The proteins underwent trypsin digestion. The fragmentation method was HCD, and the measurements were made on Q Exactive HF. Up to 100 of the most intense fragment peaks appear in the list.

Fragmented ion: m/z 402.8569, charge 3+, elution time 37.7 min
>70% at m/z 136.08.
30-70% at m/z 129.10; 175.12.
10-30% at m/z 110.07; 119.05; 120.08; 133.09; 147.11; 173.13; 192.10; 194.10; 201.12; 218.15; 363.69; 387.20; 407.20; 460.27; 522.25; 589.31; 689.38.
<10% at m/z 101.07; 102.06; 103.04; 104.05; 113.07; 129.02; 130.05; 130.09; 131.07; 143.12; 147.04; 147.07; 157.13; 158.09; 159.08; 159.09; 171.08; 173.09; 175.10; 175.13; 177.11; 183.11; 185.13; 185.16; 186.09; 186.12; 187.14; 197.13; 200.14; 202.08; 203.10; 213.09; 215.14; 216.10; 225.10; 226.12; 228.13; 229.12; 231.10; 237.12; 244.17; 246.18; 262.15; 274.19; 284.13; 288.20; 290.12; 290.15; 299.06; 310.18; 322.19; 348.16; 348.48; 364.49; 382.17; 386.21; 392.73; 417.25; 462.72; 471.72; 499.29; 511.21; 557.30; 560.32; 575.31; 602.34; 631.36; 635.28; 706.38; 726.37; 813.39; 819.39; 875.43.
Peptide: YTESHEWVR
Probability correct: 99%
Runners-up: n/a
Molecular formula: C54H75N15O17; Calculated mass: 1205.5465 Da; Explained intensity: 40%; Bond coverage: 8 of 8; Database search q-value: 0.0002; Precursor neutral mass: 1205.549 Da; Order not fixed by the main ion series: none
Peak assignments:
- 102.06: immonium E
- 110.07: immonium H
- 136.08: immonium Y
- 158.09: y1-NH3
- 159.09: immonium W
- 175.12: y1
- 237.12: a2
- 274.19: y2
- 363.69: y5 2+
- 407.20: y6 2+
- 460.27: y3
- 462.72: y7-H2O 2+
- 471.72: y7 2+
- 522.25: y8 2+
- 589.31: y4
- 726.37: y5
- 813.39: y6